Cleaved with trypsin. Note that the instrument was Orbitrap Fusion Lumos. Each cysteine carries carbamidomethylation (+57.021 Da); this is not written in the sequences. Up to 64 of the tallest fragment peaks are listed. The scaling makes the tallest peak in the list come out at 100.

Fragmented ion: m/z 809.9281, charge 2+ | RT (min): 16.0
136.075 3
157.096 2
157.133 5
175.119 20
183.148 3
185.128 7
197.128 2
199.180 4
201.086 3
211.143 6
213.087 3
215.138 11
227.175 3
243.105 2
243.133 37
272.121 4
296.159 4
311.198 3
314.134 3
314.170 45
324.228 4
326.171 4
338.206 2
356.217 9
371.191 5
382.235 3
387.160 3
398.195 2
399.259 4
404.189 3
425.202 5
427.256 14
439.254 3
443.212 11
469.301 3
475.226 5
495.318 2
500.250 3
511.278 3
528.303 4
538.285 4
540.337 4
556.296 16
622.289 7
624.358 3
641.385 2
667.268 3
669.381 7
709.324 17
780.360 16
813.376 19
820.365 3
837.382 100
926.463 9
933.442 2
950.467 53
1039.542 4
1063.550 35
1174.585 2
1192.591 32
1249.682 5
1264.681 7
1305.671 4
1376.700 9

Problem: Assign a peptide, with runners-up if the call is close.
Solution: IEALELLGASFANDR
Est. probability: 0.99

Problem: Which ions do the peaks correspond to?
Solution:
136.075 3 unassigned
157.096 2 unassigned
157.133 5 internal-AL-CO
175.119 20 y1
183.148 3 unassigned
185.128 7 internal-AL
197.128 2 unassigned
199.180 4 internal-LL-CO
201.086 3 internal-EA
211.143 6 unassigned
213.087 3 unassigned
215.138 11 a2
227.175 3 internal-LL
243.105 2 unassigned
243.133 37 b2
272.121 4 unassigned
296.159 4 b3-H2O
311.198 3 unassigned
314.134 3 unassigned
314.170 45 b3
324.228 4 unassigned
326.171 4 unassigned
338.206 2 internal-LEL-H2O
356.217 9 internal-LEL
371.191 5 unassigned
382.235 3 unassigned
387.160 3 y3-NH3
398.195 2 unassigned
399.259 4 a4
404.189 3 y3
425.202 5 unassigned
427.256 14 b4
439.254 3 unassigned
443.212 11 internal-EALE
469.301 3 internal-LELL
475.226 5 y4
495.318 2 unassigned
500.250 3 unassigned
511.278 3 unassigned
528.303 4 a5
538.285 4 b5-H2O
540.337 4 unassigned
556.296 16 b5
622.289 7 y5
624.358 3 unassigned
641.385 2 a6
667.268 3 unassigned
669.381 7 b6
709.324 17 y6
780.360 16 y7
813.376 19 unassigned
820.365 3 unassigned
837.382 100 y8
926.463 9 unassigned
933.442 2 y9-NH3
950.467 53 y9
1039.542 4 unassigned
1063.550 35 y10
1174.585 2 y11-H2O
1192.591 32 y11
1249.682 5 unassigned
1264.681 7 unassigned
1305.671 4 y12
1376.700 9 y13

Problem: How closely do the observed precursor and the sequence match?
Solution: +3.3 ppm, based on a calculated m/z of 809.9254.